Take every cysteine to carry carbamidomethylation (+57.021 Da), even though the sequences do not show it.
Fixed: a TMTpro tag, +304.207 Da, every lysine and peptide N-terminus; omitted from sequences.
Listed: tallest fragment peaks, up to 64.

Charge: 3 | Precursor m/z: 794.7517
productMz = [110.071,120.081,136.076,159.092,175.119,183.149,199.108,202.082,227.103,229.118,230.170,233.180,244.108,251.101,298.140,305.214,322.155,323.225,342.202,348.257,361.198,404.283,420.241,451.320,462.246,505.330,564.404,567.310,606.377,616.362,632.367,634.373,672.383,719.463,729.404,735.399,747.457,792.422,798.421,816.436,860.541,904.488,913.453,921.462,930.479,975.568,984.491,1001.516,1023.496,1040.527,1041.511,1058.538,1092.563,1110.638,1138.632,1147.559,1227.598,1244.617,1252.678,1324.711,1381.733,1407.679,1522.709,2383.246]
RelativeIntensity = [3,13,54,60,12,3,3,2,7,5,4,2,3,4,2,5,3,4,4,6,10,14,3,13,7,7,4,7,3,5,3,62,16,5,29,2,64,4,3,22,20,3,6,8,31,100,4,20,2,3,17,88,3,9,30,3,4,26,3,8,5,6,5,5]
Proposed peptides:
- VTEILDYWGANSGPLTWR (99%)
Modifications: only the fixed ones | Monoisotopic mass: 2381.2340 Da | Explained intensity: 87% | Organism: Rattus norvegicus | Measured neutral mass: 2381.233 Da
Assignments:
| m/z | ion |
|---|---|
| 136.076 | imm(Y) |
| 159.092 | imm(W) |
| 175.119 | y1 |
| 202.082 | internal NS |
| 229.118 | internal LD |
| 244.108 | internal WG |
| 305.214 | intact tag |
| 342.202 | internal ILD |
| 361.198 | y2 |
| 404.283 | b1 |
| 462.246 | y3 |
| 505.330 | b2 |
| 606.377 | a3 |
| 616.362 | b3-H2O |
| 634.373 | b3 |
| 672.383 | y5 |
| 719.463 | a4 |
| 729.404 | y6 |
| 747.457 | b4 |
| 798.421 | y7-H2O |
| 816.436 | y7 |
| 860.541 | b5 |
| 913.453 | y8-NH3 |
| 930.479 | y8 |
| 975.568 | b6 |
| 984.491 | y9-NH3 |
| 1001.516 | y9 |
| 1040.527 | y10-H2O |
| 1041.511 | y10-NH3 |
| 1058.538 | y10 |
| 1110.638 | a7 |
| 1138.632 | b7 |
| 1227.598 | y11-NH3 |
| 1244.617 | y11 |
| 1324.711 | b8 |
| 1381.733 | b9 |
| 1407.679 | y12 |
| 1522.709 | y13 |

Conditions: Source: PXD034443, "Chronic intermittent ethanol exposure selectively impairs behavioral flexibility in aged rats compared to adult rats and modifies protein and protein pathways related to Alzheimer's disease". This one is from Rattus norvegicus. Experimental condition: material: hippocampus; time: aged (70 weeks old at start); tmt mix: ethanol gavage and water gavage rats; fraction: 16. Protein cleavage by trypsin. Which instrument? Q Exactive HF.